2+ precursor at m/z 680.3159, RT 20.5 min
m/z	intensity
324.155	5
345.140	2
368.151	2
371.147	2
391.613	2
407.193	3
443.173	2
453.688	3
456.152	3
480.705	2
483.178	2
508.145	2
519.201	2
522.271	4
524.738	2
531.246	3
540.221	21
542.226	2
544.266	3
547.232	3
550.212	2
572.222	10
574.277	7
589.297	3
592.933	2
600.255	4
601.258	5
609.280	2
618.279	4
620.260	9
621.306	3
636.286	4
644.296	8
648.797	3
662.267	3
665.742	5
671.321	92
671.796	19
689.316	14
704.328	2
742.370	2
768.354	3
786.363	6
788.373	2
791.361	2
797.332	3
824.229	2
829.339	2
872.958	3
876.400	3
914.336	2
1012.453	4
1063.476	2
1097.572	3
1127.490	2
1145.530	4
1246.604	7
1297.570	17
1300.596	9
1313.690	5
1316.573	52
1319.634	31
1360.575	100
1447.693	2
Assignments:
y5: 574.28
y6: 671.32
y7: 742.37
b6: 519.20
b7: 618.28
b8: 689.32
b9: 786.36
b11: 1012.45
b7-H2O: 600.26
b9-H2O: 768.35
precursor-NH3++: 671.80
int PPE: 324.16
First choice: SAASSDVAPPETDI
Reliability: 0.80

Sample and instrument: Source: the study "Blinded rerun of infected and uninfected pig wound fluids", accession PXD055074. Species: Sus scrofa domesticus. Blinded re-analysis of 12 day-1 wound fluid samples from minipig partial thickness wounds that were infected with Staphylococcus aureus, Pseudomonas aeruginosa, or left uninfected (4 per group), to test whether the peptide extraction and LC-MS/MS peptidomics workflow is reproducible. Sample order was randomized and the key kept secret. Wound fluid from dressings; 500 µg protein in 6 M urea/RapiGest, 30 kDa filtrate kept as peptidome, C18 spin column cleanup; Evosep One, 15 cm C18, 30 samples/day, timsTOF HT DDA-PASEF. enzyme=trypsin. The data come from timsTOF HT.